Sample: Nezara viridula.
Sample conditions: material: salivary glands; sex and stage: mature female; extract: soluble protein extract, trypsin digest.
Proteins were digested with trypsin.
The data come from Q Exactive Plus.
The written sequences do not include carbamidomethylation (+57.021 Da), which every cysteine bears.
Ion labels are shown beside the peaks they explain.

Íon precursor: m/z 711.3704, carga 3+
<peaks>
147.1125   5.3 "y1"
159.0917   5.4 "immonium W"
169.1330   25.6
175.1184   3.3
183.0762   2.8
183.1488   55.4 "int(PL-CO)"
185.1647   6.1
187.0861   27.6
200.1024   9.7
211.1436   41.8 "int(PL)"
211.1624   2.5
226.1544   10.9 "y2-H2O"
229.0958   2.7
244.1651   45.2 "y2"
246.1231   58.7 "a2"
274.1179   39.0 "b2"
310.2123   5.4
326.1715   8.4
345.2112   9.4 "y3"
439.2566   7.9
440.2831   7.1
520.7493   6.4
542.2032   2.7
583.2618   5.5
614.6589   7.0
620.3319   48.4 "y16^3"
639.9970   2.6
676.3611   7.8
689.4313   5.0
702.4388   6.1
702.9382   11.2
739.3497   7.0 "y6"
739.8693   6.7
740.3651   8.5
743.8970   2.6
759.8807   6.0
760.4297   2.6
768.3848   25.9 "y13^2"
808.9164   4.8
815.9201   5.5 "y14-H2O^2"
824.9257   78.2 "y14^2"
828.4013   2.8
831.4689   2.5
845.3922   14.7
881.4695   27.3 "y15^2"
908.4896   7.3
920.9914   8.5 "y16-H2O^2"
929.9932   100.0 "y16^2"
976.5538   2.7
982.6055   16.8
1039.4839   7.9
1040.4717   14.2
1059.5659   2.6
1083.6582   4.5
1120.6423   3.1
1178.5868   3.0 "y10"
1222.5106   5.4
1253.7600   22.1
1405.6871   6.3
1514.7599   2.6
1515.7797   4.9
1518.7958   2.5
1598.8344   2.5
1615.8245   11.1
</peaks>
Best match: SWPLLNSRPTQICAYTPK - 0.99
Modifications: only the fixed ones; Elemental formula: C96H150N26O27S; Calculated monoisotopic mass: 2131.0884 Da; Mass error: +0.4 ppm; Bonds covered: 9 of 17; Observed mass: 2131.089 Da